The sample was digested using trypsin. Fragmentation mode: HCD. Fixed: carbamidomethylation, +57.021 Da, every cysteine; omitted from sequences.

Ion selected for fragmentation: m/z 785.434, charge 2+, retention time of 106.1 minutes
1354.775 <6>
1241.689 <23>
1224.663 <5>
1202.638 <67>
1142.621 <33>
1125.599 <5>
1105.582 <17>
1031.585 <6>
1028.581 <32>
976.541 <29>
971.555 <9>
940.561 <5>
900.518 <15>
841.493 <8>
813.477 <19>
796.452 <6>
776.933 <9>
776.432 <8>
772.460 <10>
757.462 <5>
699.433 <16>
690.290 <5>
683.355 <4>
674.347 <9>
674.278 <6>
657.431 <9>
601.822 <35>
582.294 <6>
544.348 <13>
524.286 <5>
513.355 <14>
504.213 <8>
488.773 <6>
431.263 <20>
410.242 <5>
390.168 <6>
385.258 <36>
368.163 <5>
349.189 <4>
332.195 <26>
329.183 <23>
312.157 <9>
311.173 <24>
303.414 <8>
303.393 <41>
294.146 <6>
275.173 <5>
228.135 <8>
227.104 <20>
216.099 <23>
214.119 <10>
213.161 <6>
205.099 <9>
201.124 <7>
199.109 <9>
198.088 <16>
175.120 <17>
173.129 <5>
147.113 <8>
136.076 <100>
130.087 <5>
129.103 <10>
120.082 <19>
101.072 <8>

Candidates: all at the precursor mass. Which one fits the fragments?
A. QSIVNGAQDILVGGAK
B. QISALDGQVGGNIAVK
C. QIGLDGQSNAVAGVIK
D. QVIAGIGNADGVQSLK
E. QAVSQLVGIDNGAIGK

The answer is A.

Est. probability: 0.99
Peak annotations:
147.113,y1
275.173,y3
332.195,y4
431.263,y5
544.348,y6
657.431,y7
772.460,y8
900.518,y9
971.555,y10
1028.581,y11
1142.621,y12
1241.689,y13
1354.775,y14
216.099,b2
329.183,b3
129.103,y1-H2O
130.087,y1-NH3
201.124,y2-NH3
1125.599,y12-NH3
1224.663,y13-NH3
198.088,b2-H2O
311.173,b3-H2O
312.157,b3-NH3
410.242,b4-H2O
524.286,b5-H2O
582.294,b6-NH3
101.072,a1
776.432,prec-H2O++
214.119,internal-VGG
776.933,prec-H2O++ 13C